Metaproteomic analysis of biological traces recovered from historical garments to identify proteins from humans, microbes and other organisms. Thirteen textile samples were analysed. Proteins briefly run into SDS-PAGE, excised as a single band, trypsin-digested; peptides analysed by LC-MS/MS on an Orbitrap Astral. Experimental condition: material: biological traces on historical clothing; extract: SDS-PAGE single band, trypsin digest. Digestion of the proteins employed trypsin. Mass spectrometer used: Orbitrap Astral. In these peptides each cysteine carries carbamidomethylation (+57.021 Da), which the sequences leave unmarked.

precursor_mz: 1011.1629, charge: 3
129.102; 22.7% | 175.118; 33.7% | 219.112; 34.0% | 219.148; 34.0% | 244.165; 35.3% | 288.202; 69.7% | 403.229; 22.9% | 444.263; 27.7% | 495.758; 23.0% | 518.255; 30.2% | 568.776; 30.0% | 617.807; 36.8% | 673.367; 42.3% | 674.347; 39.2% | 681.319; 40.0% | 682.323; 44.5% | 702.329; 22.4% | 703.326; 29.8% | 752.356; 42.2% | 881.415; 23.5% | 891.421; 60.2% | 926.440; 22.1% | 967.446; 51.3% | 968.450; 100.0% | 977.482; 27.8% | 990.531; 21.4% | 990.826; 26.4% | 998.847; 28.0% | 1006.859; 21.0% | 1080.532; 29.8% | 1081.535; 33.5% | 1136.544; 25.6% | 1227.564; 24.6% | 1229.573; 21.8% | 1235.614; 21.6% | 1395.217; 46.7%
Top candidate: AFADKQETPFVLIDTQM[Oxidation]ISQAYDDLR - 99%
Calculated monoisotopic mass: 3030.4645 Da; Explained intensity: 44%; Bonds covered: 13 of 25; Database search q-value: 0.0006
Fragment annotation: y1 = 175.118, b2 = 219.112, y2 = 288.202, y3 = 403.229, y4 = 518.255, b11++ = 617.807, b12++ = 674.347, y5 = 681.319, y6 = 752.356, b8 = 891.421, y8 = 967.446, y9 = 1080.532, y9 iso1 = 1081.535, y10 = 1227.564